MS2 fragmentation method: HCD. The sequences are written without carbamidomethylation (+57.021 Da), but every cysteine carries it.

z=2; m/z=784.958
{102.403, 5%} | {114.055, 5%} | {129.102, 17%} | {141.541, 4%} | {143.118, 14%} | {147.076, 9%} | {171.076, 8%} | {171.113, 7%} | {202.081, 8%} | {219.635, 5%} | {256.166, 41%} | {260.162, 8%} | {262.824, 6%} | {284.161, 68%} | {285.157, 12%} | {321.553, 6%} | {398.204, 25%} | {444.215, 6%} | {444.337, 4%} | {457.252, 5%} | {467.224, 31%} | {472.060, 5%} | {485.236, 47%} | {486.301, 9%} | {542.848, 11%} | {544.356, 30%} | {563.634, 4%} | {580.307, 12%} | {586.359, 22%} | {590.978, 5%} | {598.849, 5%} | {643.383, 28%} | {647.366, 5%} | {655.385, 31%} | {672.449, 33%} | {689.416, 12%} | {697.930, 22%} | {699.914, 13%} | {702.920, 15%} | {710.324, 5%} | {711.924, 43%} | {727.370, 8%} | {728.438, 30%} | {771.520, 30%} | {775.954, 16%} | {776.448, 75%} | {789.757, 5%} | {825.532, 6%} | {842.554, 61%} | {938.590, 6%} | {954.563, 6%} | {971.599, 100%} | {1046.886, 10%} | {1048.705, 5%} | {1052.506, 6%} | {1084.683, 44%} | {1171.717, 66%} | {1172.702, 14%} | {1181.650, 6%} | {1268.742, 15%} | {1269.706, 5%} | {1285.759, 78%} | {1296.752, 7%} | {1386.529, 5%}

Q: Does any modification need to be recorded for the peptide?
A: The answer is yes: acetylation on the N-terminus.

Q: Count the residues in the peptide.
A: 14 residues in total.

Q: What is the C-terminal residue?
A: Q = glutamine.

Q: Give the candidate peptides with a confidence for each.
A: {"[+42.0106]-AGLNSLEAVKRKIQ": 0.99}

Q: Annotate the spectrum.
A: 114.055 = b1, 143.118 = int(GL-CO), 147.076 = y1, 171.076 = b2, 171.113 = int(GL), 202.081 = int(NS), 256.166 = a3, 260.162 = y2, 284.161 = b3, 285.157 = int(GLN), 398.204 = b4, 467.224 = b5-H2O, 485.236 = b5, 486.301 = y8 2+, 542.848 = y9 2+, 544.356 = y4, 580.307 = b6-H2O, 586.359 = y10 2+, 643.383 = y11 2+, 655.385 = b12 2+, 672.449 = y5, 699.914 = y12 2+, 702.920 = b13-H2O 2+, 710.324 = b7-NH3, 711.924 = b13 2+, 727.370 = b7, 728.438 = y13 2+, 771.520 = y6, 775.954 = p-H2O 2+, 776.448 = p-NH3 2+, 825.532 = y7-NH3, 842.554 = y7, 954.563 = y8-NH3, 971.599 = y8, 1084.683 = y9, 1171.717 = y10, 1181.650 = b11, 1268.742 = y11-NH3, 1285.759 = y11

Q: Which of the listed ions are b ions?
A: b1, b2, b3, b4, b5, b7, b11, b12 and b13.

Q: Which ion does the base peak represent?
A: The peak at m/z 971.599 belongs to y8, i.e. the last 8 residues (EAVKRKIQ), charge 1+.